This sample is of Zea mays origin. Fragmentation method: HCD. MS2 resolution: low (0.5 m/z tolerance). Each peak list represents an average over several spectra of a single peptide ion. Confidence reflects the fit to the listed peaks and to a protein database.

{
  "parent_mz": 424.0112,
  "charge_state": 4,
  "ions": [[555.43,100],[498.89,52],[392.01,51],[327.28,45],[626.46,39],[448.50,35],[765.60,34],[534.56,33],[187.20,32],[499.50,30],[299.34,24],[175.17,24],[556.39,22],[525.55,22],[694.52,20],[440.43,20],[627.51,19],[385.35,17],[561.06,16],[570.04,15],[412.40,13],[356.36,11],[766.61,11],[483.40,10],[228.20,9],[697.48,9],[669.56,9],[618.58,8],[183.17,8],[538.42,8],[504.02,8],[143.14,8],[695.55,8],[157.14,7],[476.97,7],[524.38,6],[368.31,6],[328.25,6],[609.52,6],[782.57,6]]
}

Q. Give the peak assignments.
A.
mz,ion
157.14,y1-H2O+
175.17,y1+
228.20,b2+
299.34,a3+
327.28,b3+
356.36,y6++
368.31,y3-NH3+
385.35,y3+
392.01,y7++
412.40,a4+
440.43,b4+
448.50,y8++
498.89,y9++
524.38,y4-NH3+
525.55,y10-H2O++
534.56,y10++
538.42,b5-NH3+
555.43,b5+
556.39,b5+ M+1
561.06,y11-H2O++
570.04,y11++
609.52,b6-NH3+
618.58,y12-H2O++
626.46,b6+
694.52,y6-NH3+ or b14-H2O++
697.48,b7+
765.60,y7-NH3+
766.61,y7-NH3+ M+1
782.57,y7+

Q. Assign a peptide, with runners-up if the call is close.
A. RAVLDAATIAGLRPLR
Match confidence: firm, 99%